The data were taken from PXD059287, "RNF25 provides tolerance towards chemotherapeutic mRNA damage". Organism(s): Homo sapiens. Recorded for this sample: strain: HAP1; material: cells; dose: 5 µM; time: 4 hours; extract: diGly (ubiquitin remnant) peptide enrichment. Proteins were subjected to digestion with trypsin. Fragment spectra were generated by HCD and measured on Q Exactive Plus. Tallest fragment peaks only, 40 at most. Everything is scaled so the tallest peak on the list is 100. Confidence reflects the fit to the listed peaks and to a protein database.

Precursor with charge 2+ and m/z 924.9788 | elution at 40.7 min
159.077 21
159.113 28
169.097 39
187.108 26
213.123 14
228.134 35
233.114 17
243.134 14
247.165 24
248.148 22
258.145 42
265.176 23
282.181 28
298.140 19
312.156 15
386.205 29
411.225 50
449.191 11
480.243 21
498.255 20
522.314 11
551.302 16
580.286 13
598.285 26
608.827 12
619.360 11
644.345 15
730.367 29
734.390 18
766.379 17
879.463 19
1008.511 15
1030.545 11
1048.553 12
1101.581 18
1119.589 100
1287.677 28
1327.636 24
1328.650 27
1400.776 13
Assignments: {"233.114": "y2 +VD", "449.191": "y4 +ES", "730.367": "y7 +PAI", "1327.636": "y14", "159.077": "b2 +SA", "258.145": "b3 +V", "386.205": "b4 +Q", "522.314": "b5 +K[Label:13C(6)15N(2)]", "619.360": "b6 +P", "1048.553": "b11", "1119.589": "b12 +A", "608.827": "b13^2+ +P", "1287.677": "b14 +A", "644.345": "b14^2+", "1400.776": "b15 +I", "1030.545": "b11-H2O", "1101.581": "b12-H2O", "551.302": "b12-H2O^2+", "159.113": "int. SV-CO", "169.097": "int. AP", "187.108": "int. SV", "228.134": "int. VQ", "243.134": "int. IE", "265.176": "int. QK[Label:13C(6)15N(2)]", "282.181": "int. PAI", "411.225": "int. PAIE", "498.255": "int. PAIES", "1328.650": "y14 isotope"}
Proposed peptide: SAVQK[Label:13C(6)15N(2)]PPSTGSAPAIESVD (99%)
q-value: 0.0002
Observed mass: 1847.943 Da
Order taken from the database: S1-A2, P7-S11, E16-S17, V18-D19